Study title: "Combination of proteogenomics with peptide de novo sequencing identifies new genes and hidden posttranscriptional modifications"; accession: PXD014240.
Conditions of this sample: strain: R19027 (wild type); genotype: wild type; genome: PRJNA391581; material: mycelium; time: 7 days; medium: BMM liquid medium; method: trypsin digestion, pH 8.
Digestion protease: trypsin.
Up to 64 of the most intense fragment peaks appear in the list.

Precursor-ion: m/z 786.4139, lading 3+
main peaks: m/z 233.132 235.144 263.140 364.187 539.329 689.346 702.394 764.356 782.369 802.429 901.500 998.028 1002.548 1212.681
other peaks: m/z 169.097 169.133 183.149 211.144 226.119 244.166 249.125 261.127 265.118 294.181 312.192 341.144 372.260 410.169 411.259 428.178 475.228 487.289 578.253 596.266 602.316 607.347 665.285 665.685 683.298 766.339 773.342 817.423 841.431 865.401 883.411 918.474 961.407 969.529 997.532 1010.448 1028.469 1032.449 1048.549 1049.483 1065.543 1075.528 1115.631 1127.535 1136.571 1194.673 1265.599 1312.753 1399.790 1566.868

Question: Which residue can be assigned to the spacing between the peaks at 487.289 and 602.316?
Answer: The distance between the peaks is 115.027, which fits the residue mass of asparagine (N) with deamidation, 115.027.

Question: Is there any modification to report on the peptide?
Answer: Yes. Modification list: deamidation on N19.

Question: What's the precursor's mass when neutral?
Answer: It comes to 2356.220 Da, via (m/z − 1.00728) × 3.

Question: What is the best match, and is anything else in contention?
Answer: VYTPAGDSPASVPITVLSN[+0.9840]DKPK
ID confidence: 0.99
Not ruled out: none in contention

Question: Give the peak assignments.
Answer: int PA = 169.097, int PI-CO = 183.149, int PI = 211.144, int PAG = 226.119, a2 = 235.144, y2 = 244.166, b2 = 263.140, int YT = 265.118, int PIT-H2O = 294.181, int PIT = 312.192, int PAGD = 341.144, b3 = 364.187, y3 = 372.260, int VPIT = 411.259, int PAGDS = 428.178, y4 = 487.289, y5 = 602.316, y6 = 689.346, b8-H2O = 773.342, y7 = 802.429, y8 = 901.500, y20++ = 997.532, y9 = 1002.548, b11-H2O = 1028.469, y10 = 1115.631, b12-H2O = 1127.535, y11-H2O = 1194.673, y11 = 1212.681, y15 = 1566.868

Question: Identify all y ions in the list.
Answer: y2, y3, y4, y5, y6, y7, y8, y9, y10, y11, y15 and y20.

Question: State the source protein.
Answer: Glucose-6-phosphate 1-epimerase (SMACR_04833, A0A8S8ZRA4), residues 255 to 277.

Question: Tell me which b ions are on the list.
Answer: b2 and b3.